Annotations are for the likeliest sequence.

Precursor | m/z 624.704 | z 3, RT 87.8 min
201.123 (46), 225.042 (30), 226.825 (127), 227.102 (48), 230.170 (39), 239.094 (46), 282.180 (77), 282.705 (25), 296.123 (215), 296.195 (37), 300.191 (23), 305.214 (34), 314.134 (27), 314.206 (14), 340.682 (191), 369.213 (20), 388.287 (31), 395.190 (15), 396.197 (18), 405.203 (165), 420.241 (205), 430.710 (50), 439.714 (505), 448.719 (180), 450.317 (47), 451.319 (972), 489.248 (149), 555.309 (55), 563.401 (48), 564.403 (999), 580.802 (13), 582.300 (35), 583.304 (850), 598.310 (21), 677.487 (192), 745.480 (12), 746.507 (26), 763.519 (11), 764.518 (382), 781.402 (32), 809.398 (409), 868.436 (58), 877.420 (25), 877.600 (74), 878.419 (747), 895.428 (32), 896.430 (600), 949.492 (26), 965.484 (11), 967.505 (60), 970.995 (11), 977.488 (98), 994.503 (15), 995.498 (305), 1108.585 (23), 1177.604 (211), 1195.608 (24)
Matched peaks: 451.319 y1; 564.403 y2; 282.705 y2(2+); 677.487 y3; 764.518 y4; 877.600 y5; 420.241 b1; 583.304 b2; 809.398 b4; 896.430 b5; 995.498 b6; 1108.585 b7; 1195.608 b8; 746.507 y4-H2O; 878.419 b5-H2O; 977.488 b6-H2O; 1177.604 b8-H2O; 555.309 a2; 781.402 a4; 868.436 a5; 967.505 a6; 201.123 internal-LS; 227.102 internal-PE; 282.180 internal-SVL-H2O; 296.123 internal-PES-H2O; 296.195 internal-LSL-H2O; 300.191 internal-SVL; 314.134 internal-PES; 314.206 internal-LSL; 305.214 tag ion
Peptide: (+304.21)-DYPESVLSLIK(+304.21) (0.99)
Mods: a TMTpro tag on the N-terminus and a TMTpro tag on K11
Bond coverage: 9 of 10
Species: Bdellovibrio bacteriovorus
Neutral mass: 1871.090 Da
Order not shown by the fragments: P3-E4

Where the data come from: Organism of origin: Bdellovibrio bacteriovorus HD100. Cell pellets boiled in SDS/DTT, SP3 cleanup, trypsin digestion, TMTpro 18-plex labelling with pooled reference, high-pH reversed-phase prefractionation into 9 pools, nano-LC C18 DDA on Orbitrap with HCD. The sample: strain: HD100 and K-12 MG1655; material: cell pellet; genotype: wild type; medium: Ca/HEPES buffer. Digested with trypsin. The measurements were made on Orbitrap Fusion Lumos.